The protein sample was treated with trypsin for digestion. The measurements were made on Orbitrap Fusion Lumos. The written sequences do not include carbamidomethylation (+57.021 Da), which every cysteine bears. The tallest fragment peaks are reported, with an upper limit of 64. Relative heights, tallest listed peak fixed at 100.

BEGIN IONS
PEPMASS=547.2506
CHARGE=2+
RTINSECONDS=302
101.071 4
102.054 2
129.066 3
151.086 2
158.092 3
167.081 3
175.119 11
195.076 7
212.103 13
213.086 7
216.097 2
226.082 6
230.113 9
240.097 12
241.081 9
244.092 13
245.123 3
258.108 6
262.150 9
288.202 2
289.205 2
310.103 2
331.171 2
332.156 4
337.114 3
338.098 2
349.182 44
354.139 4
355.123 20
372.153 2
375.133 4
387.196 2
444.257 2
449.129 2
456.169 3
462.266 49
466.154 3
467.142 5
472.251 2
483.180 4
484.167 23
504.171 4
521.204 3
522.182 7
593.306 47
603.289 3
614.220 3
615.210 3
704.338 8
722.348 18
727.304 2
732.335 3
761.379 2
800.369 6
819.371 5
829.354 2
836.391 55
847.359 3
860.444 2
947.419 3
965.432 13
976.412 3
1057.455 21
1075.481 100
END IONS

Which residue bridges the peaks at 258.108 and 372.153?
It works out to 114.045, which fits asparagine (N) (residue mass 114.043).

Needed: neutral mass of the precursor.
Evaluating 2 × (m/z − 1.00728) gives 1092.487 Da.

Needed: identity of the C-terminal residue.
R, that is, arginine.

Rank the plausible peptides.
1) QENEMLSSR, firm

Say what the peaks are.
y7 (836.39) | y4 (462.27) | y5 (593.31) | y3 (349.18) | b4-NH3 (484.17) | b3-NH3 (355.12) | y6 (722.35) | internal EN (244.09) | y8 (965.43) | b2-H2O (240.10) | y1 (175.12) | a2 (230.11) | b2-NH3 (241.08) | y2 (262.15) | y6-H2O (704.34) | internal EN-H2O (226.08) | b2 (258.11) | y7-NH3 (819.37) | internal NEM (375.13) | a1 (101.07) | internal ENEM (504.17) | b4-H2O (483.18) | b3-H2O (354.14) | y3-NH3 (332.16) | y8-H2O (947.42) | y2-NH3 (245.12) | y1-NH3 (158.09) | b5-H2O (614.22) | b5-NH3 (615.21) | y3-H2O (331.17) | imm. E (102.05) | y4-H2O (444.26) | internal EN-CO (216.10) | b6-H2O (727.30) | b3 (372.15)

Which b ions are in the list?
b2 and b3.

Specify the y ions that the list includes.
y1, y2, y3, y4, y5, y6, y7 and y8.